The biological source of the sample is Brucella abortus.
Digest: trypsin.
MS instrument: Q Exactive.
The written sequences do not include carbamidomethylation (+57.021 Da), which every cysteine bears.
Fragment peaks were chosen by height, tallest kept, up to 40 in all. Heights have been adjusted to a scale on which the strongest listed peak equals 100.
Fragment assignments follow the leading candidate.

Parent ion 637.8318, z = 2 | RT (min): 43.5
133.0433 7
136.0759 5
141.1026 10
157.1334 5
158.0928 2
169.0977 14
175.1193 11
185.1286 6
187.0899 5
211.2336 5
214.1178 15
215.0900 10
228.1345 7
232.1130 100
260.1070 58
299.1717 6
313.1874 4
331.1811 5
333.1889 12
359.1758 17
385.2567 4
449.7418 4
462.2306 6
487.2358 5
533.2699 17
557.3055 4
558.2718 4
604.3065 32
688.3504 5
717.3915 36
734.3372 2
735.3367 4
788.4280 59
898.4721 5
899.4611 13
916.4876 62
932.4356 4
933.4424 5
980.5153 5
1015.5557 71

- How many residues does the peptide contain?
  It has 12 residues.

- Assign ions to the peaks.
  175.1193: y1 | 333.1889: y3 | 462.2306: y4 | 533.2699: y5 | 604.3065: y6 | 717.3915: y7 | 788.4280: y8 | 916.4876: y9 | 1015.5557: y10 | 260.1070: b2 | 359.1758: b3 | 487.2358: b4 | 558.2718: b5 | 158.0928: y1-NH3 | 898.4721: y9-H2O | 899.4611: y9-NH3 | 449.7418: y9-H2O 2+ | 133.0433: a1 | 232.1130: a2 | 331.1811: a3 | 157.1334: internal AL-CO | 185.1286: internal AL | 228.1345: internal VQ | 299.1717: internal VQA | 313.1874: internal QAL

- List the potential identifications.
  CVVQALAAETGR
Assignment confidence: 99%

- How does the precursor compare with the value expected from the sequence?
  The calculated m/z is 637.8297, so the error is +3.3 ppm.